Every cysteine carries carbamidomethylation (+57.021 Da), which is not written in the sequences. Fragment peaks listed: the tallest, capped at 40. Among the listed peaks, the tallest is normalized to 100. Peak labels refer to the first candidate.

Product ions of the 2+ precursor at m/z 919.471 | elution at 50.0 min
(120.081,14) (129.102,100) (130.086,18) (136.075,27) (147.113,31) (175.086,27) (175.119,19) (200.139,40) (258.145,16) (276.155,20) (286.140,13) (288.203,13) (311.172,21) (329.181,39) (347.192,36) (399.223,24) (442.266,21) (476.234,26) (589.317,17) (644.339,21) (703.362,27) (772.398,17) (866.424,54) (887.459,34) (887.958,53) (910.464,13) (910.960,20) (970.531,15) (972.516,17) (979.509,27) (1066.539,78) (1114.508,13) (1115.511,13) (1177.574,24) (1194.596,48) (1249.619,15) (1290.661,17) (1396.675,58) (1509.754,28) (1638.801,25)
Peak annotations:
129.102: y1-H2O+
130.086: y1-NH3+
136.075: imm Y
147.113: y1+
200.139: b2+
258.145: y2-H2O+
276.155: y2+
311.172: b3-H2O+
329.181: b3+
347.192: y3+
442.266: b4+
476.234: y4+
589.317: y5+
644.339: b5+
703.362: y6+
772.398: b6+
866.424: y7+
910.464: p-H2O++
910.960: p-NH3++
972.516: b8+
979.509: y8+
1066.539: y9+
1177.574: y10-NH3+
1194.596: y10+
1249.619: b10+
1396.675: y11+
1509.754: y12+
1638.801: y13+
Sequence: AKELW[Oxidation]QSIYNLEAEK [0.90]
Mods: oxidation on W5
Formula: C83H128N20O27
Calculated mass: 1836.9258 Da
Matched intensity: 78%
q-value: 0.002
Organism: Homo sapiens
Measured neutral mass: 1836.927 Da

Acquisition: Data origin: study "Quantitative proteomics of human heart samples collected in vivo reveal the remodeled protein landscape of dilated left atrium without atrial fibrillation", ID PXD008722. The sample comes from Homo sapiens. Sample details: material: right atrium biopsy; clinical group: mitral valve regurgitation; fraction: 12. Peptides were generated by digestion with trypsin. Instrument = Q Exactive; fragmentation = HCD.